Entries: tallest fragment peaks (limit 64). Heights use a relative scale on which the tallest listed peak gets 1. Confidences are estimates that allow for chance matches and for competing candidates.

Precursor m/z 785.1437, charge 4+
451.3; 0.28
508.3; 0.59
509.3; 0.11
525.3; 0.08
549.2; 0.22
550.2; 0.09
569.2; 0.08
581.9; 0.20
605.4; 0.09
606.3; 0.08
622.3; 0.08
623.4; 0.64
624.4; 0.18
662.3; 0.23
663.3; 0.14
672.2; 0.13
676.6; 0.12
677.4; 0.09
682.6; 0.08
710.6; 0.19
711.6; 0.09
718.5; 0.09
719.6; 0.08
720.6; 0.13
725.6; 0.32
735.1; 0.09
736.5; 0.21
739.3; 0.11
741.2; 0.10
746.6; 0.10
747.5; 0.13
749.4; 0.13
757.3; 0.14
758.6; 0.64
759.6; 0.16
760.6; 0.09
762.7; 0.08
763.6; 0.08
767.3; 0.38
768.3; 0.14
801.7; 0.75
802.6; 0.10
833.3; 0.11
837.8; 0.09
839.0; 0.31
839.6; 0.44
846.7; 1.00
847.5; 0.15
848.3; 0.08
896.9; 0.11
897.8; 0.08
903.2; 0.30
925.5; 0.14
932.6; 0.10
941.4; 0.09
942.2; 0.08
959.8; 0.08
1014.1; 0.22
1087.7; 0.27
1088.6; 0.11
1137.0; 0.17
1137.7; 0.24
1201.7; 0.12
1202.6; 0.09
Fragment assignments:
451.3,y1
508.3,y2
623.4,y3
736.5,y4
941.4,b14++
1087.7,b16++
1201.7,b18++
718.5,y4-H2O
509.3,y2 isotope
624.4,y3 isotope
Likeliest peptide: [TMTpro]-LC[Carbamidomethyl]DVGEAIQEVM[Oxidation]ESYEVEIDGK[TMTpro]
Confidence: 60%
Neutral mass: 3136.546 Da

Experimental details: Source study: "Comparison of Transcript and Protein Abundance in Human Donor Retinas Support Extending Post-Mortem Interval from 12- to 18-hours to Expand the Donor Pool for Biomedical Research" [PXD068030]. The biological material was derived from Homo sapiens. enzyme=trypsin. Acquisition details: instrument Orbitrap Eclipse, fragmentation CID. Low-resolution MS/MS; allow 0.5 m/z on fragment masses.